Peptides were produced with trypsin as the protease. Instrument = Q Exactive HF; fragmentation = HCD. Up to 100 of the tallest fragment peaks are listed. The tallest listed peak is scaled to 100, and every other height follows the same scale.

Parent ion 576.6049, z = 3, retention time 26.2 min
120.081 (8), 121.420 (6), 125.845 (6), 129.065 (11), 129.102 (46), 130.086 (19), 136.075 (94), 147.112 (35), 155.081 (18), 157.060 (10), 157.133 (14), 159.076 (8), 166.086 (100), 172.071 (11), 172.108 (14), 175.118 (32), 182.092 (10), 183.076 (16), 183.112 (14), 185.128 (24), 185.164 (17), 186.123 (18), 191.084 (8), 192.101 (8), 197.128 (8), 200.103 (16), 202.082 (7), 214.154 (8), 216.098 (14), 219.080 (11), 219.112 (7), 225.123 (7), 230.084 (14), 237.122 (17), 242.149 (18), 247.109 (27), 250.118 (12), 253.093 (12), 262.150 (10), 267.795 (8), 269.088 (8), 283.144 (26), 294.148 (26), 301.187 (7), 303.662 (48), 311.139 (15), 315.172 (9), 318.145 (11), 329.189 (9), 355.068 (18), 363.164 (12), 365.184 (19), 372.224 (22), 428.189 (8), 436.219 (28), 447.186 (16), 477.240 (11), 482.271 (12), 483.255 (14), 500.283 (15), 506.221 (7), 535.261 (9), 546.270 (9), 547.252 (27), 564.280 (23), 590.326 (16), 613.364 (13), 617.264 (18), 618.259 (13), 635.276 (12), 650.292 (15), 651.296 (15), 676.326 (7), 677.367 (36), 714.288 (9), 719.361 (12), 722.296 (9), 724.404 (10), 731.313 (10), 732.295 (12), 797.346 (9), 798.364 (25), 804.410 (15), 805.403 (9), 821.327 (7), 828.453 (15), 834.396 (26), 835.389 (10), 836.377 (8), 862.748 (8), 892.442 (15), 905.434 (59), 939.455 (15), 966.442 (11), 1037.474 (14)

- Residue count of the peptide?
  It contains 16 residues.

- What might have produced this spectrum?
  QAYTGNNSSQIQAAM[Oxidation]K [99%]

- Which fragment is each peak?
  129.10 = y1-H2O, 130.09 = y1-NH3, 136.08 = immonium Y, 147.11 = y1, 172.11 = a2, 182.09 = b2-H2O, 183.08 = b2-NH3, 200.10 = b2, 294.15 = y2, 301.19 = y3-CH4SO, 363.16 = b3, 365.18 = y3, 372.22 = y4-CH4SO, 436.22 = y4, 447.19 = b4-NH3, 500.28 = y5-CH4SO, 547.25 = y5-NH3, 564.28 = y5, 613.36 = y6-CH4SO, 617.26 = b6-H2O, 635.28 = b6, 677.37 = y6, 731.31 = b7-H2O, 732.30 = b7-NH3, 828.45 = y8-CH4SO

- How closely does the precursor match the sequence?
  We calculate m/z 576.6054, so the error is -0.9 ppm.